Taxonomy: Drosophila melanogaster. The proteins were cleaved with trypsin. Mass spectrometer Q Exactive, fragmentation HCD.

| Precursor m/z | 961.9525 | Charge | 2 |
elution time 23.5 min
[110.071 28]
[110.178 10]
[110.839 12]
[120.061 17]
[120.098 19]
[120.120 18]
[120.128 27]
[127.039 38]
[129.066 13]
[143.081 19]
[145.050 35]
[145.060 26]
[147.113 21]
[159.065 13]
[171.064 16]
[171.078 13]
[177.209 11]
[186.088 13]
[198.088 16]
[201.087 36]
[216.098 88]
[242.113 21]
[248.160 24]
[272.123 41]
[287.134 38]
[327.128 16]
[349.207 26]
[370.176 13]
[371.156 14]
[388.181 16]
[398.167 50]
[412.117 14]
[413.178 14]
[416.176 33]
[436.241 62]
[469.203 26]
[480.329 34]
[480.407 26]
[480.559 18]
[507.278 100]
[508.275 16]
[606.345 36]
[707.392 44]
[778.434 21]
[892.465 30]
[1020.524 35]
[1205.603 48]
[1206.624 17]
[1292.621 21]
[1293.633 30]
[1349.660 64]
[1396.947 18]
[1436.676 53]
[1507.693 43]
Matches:
- SGAAEASGSGQQNATVASTTK, probability 99%
Mods: none | Molecular formula: C75H127N25O34 | Monoisotopic mass: 1921.8977 Da | Precursor mass error: -3.8 ppm | Intensity explained: 66% | Cleavages seen: 18 of 20 | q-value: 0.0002 | Neutral mass: 1921.890 Da | Stretches of unproven order: S1-G2, G10-Q11
Assignments: 129.07 (int. GA), 143.08 (int. AA), 145.06 (b2), 147.11 (y1), 186.09 (int. GQ), 198.09 (b3-H2O), 201.09 (int. AE), 216.10 (b3), 248.16 (y2), 272.12 (int. AAE), 287.13 (b4), 349.21 (y3), 388.18 (a5), 398.17 (b5-H2O), 416.18 (b5), 436.24 (y4), 469.20 (b6-H2O), 507.28 (y5), 606.35 (y6), 707.39 (y7), 778.43 (y8), 892.47 (y9), 1020.52 (y10), 1205.60 (y12), 1292.62 (y13), 1293.63 (y13 iso1), 1349.66 (y14), 1436.68 (y15)